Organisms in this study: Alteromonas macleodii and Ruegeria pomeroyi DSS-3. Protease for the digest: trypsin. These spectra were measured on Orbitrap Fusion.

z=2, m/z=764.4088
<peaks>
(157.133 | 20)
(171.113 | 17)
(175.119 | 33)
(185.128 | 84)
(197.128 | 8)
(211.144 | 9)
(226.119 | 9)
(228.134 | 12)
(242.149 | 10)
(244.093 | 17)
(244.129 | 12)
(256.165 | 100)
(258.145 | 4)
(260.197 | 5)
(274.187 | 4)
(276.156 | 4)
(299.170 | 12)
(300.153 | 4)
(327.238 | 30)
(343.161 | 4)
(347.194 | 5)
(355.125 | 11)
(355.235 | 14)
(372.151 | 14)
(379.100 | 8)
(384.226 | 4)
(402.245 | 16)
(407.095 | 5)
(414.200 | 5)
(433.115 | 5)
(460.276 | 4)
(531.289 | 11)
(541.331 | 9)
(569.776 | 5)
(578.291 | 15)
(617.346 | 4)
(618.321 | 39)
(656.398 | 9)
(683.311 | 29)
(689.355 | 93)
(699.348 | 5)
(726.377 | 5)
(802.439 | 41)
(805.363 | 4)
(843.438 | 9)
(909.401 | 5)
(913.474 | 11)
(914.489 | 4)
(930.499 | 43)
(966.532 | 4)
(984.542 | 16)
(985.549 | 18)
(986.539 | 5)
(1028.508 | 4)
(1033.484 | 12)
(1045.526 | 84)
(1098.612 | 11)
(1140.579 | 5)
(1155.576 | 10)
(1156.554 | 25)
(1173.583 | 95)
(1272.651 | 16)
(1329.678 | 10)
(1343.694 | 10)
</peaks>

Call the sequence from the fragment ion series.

The precursor is at m/z 764.4088, its charge is 2+, and its neutral mass is 1526.803 Da.

y ions: C-terminus first, starting mass water plus a proton (19.018):
y1 175.119: +156.101 = R
y2 274.187: +99.068 = V
y3 402.245: +128.058 = Q
y4 531.289: +129.044 = E
y5 618.321: +87.032 = S
y6 689.355: +71.034 = A
y7 802.439: +113.084 = L/I
y8 930.499: +128.060 = Q
y9 1045.526: +115.027 = D
y10 1173.583: +128.057 = Q
y11 1272.651: +99.068 = V
y12 1343.694: +71.043 = A
MH+ minus the last y ion: 184.12 = a gap, perhaps A + L/I

b ladder (N-terminus first), start = proton (1.007):
b2 185.128: +184.121 = a gap, perhaps A + L/I
b3 256.165: +71.037 = A
b4 355.235: +99.070 = V
b ion 726.377: +371.142 = residues left unassigned

Partial sequence: (184.121 Da)AVQDQLASEQVR. L is written for L/I.

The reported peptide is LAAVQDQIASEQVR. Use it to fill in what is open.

184.121: LA, 184.121 by calculation
The peptide's calculated mass is 1526.805 Da.

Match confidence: near certain, 99%
Interpreted peaks: y1 (175.119), y2 (274.187), y3 (402.245), y4 (531.289), y5 (618.321), y6 (689.355), y7 (802.439), y8 (930.499), y9 (1045.526), y10 (1173.583), y11 (1272.651), y12 (1343.694), b2 (185.128), b3 (256.165), b4 (355.235), b7 (726.377), y8-NH3 (913.474), y9-NH3 (1028.508), y10-H2O (1155.576), y10-NH3 (1156.554), y10-H2O 2+ (578.291), y13-NH3 2+ (699.348), a2 (157.133), a4 (327.238), internal AV (171.113), internal VQ (228.134), internal QI (242.149), internal QD (244.093), internal AVQ (299.170), internal VQD (343.161), internal QDQ (372.151), internal AVQD (414.200)
Likely also present: IADKLGAEAPVIAEK/2 at m/z 762.93, with y2 (276.156), b3 (300.153), y3 (347.194), y4 (460.276), b5 (541.331), y6 (656.398)